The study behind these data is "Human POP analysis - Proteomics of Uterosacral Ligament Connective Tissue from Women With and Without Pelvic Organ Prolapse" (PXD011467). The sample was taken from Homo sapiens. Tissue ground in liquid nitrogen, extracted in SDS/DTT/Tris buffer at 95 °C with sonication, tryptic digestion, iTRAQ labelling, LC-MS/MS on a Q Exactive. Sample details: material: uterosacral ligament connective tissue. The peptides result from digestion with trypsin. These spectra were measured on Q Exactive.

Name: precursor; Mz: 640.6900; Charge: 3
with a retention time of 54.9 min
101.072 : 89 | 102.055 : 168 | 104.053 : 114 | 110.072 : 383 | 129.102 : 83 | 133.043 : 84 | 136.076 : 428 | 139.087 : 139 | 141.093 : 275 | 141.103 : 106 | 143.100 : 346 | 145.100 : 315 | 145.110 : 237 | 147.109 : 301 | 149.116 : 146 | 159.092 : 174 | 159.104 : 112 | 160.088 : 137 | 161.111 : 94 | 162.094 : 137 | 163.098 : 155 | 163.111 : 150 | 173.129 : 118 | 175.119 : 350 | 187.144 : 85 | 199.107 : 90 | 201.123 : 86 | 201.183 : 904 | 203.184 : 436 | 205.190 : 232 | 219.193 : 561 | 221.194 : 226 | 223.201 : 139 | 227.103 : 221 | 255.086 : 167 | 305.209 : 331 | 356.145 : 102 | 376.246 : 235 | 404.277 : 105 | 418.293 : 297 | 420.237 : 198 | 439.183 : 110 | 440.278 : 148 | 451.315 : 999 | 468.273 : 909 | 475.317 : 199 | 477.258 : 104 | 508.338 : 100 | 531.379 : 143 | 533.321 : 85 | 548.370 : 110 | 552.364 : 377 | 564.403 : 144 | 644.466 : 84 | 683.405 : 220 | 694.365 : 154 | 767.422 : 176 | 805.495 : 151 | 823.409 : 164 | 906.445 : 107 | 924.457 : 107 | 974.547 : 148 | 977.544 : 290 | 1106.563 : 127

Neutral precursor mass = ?
The value is 1919.048 Da, the product of (m/z − 1.00728) and 3.

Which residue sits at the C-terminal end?
Lysine (K)

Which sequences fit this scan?
[+304.2054]-YPEETLSLMTK[+304.2054]
Confidence: 0.99

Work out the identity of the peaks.
102.055 → imm(E)
104.053 → imm(M)
136.076 → imm(Y)
305.209 → whole tag
356.145 → internal-PEE
440.278 → a1+
451.315 → y1+
468.273 → b1+
552.364 → y2+
683.405 → y3+
694.365 → b3+
823.409 → b4+
906.445 → b5-H2O+
924.457 → b5+
1106.563 → b7-H2O+

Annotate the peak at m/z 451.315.
Ion y1+ is the peak at m/z 451.315: the last residue (K), charge 1+.

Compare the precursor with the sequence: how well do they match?
We calculate m/z 640.6918, so the error is -2.8 ppm.